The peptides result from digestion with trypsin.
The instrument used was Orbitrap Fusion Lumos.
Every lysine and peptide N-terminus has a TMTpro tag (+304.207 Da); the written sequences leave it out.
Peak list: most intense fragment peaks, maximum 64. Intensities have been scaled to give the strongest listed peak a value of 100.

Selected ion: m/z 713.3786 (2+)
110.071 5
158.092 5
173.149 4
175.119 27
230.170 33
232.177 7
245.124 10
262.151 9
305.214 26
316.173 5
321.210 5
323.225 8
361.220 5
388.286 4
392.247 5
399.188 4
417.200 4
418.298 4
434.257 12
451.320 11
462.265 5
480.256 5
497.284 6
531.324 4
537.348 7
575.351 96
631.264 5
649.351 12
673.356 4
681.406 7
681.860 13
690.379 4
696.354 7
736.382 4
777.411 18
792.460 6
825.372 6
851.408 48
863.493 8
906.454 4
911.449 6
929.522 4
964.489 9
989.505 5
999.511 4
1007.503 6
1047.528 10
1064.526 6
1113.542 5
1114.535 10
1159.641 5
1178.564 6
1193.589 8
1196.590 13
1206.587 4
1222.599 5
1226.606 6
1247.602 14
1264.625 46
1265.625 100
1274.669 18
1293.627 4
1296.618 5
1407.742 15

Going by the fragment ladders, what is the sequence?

At charge 2+, a precursor m/z of 713.3786 gives a neutral mass of 1424.743 Da.

y ions read from the C-terminal end; the starting point is water plus a proton (19.018):
y1 175.119: +156.101 = R
y2 262.151: +87.032 = S
y3 361.220: +99.069 = V
y4 462.265: +101.045 = T
y5 575.351: +113.086 = L/I
y6 690.379: +115.028 = D
y7 777.411: +87.032 = S
y8 906.454: +129.043 = E
y9 1007.503: +101.049 = T
y10 1064.526: +57.023 = G
Interval from the last y ion to the full peptide (MH+): 361.22 = G with the terminal +304.21

Here is the b series, read from the N-terminus and starting from a proton (1.007):
b(n) 649.351: +648.344 = a stretch that the mass alone does not identify
b(n) 736.382: +87.031 = S
b(n) 851.408: +115.026 = D
b(n) 964.489: +113.081 = L/I

GGTESDLTVSR is the matched peptide, and its calculated mass is 1424.743 Da. The mass differences alone cannot distinguish L from I.

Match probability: 99%
Fragment matches: y1+ (175.12), y2+ (262.15), y3+ (361.22), y4+ (462.27), y5+ (575.35), y6+ (690.38), y7+ (777.41), y8+ (906.45), y9+ (1007.50), y10+ (1064.53), b4+ (649.35), b5+ (736.38), b6+ (851.41), b7+ (964.49), y1-NH3+ (158.09), y2-NH3+ (245.12), y6-NH3+ (673.36), b8-H2O+ (1047.53), int(SDLT) (417.20), cleaved tag (305.21)